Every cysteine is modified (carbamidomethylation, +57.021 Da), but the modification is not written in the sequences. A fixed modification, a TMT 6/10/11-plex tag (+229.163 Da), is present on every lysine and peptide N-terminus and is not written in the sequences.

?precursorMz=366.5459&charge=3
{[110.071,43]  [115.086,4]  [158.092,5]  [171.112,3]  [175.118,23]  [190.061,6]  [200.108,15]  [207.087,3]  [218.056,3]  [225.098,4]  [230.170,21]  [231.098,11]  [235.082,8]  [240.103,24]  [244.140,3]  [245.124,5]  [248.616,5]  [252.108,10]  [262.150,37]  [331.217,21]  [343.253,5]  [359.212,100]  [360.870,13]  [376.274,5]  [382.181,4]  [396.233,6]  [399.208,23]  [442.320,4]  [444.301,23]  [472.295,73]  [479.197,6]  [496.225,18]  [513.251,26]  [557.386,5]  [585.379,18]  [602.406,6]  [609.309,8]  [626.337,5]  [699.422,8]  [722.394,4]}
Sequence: ELLNHSR [very high, 99%]
Mods: only the fixed ones | Mass error: -3.0 ppm | Cleavages seen: 6 of 6 | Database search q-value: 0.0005 | Species: Chaetomium thermophilum | Order not fixed by the main ion series: none
Fragment ions:
immonium H	110.071
y1-NH3	158.092
y1	175.118
y3^2	200.108
int. HS-H2O	207.087
int. HS	225.098
whole tag	230.170
y2-H2O	244.140
y2-NH3	245.124
y4-NH3^2	248.616
int. NH	252.108
y2	262.150
a1	331.217
b1	359.212
precursor-NH3^3	360.870
y3-NH3	382.181
y3	399.208
a2	444.301
b2	472.295
y4-NH3	496.225
y4	513.251
a3	557.386
b3	585.379
y5-NH3	609.309
y5	626.337
b4	699.422
y6-NH3	722.394

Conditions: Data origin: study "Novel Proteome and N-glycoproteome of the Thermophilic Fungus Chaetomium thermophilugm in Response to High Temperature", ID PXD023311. Sample organism: Thermochaetoides thermophila. Conditions of this sample: strain: CGMCC 3.17990; material: mycelium; medium: CCM medium; time: 3 days growth; temperature: 30, 50 and 55 °C mixed in one TMT set; fraction: 5. Enzyme used for proteolysis: trypsin. Acquired on Q Exactive Plus with HCD.